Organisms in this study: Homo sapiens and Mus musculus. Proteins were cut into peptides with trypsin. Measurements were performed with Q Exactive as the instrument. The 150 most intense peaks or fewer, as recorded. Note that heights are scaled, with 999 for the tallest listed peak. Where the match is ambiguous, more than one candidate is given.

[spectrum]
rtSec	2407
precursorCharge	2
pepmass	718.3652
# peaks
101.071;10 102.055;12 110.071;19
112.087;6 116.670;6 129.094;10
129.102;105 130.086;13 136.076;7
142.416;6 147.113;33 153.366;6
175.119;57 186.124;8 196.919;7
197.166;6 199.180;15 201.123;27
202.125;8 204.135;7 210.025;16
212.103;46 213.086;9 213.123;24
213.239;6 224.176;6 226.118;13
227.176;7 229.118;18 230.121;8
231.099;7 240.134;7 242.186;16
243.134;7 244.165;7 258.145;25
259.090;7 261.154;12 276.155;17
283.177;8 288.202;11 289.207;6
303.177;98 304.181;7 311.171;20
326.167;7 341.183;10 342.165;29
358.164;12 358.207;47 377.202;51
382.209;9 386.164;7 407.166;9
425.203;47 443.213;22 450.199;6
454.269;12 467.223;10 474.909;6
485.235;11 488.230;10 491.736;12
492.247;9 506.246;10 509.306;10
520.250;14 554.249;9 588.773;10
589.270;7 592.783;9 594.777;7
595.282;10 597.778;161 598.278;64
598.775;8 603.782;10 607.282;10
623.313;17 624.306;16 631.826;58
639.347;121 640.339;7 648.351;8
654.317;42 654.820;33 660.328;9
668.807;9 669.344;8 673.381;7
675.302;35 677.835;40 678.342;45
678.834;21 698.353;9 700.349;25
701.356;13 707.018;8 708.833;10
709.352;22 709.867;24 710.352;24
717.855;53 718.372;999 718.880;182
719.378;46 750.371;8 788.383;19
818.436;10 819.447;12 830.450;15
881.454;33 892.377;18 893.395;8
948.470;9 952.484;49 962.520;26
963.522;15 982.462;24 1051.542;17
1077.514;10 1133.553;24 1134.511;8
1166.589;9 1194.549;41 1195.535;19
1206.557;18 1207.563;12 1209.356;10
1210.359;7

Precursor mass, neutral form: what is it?
The calculation (m/z − 1.00728) × 2 returns 1434.716 Da.

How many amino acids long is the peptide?
Length: 13 residues.

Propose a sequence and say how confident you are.
KLPDGHLGAEDQR
Confidence: secure

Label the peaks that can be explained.
101.071 Q immonium
102.055 E immonium
110.071 H immonium
112.087 R-NH3 immonium
175.119 y1
224.176 b2-H2O
242.186 b2
303.177 y2
304.181 y2 isotope
407.166 int. PDGH
454.269 b4
491.736 y9++
520.250 int. PDGHL
588.773 y11-H2O++
589.270 y11-H2O++ isotope
597.778 y11++
598.278 y11++ isotope
598.775 y11++ 2nd isotope
648.351 b6
654.317 y12++
654.820 y12++ isotope
675.302 y6
709.352 prec-H2O++
788.383 y7
982.462 y9
1133.553 b11
1194.549 y11
Likely interfering peptide: SSPNVANQPPSPGGK (2+, m/z 718.86): y1 147.113, y2 204.135, y3 261.154, y4 358.207, b4 386.164, b5 485.235, y7 639.347, y10 952.484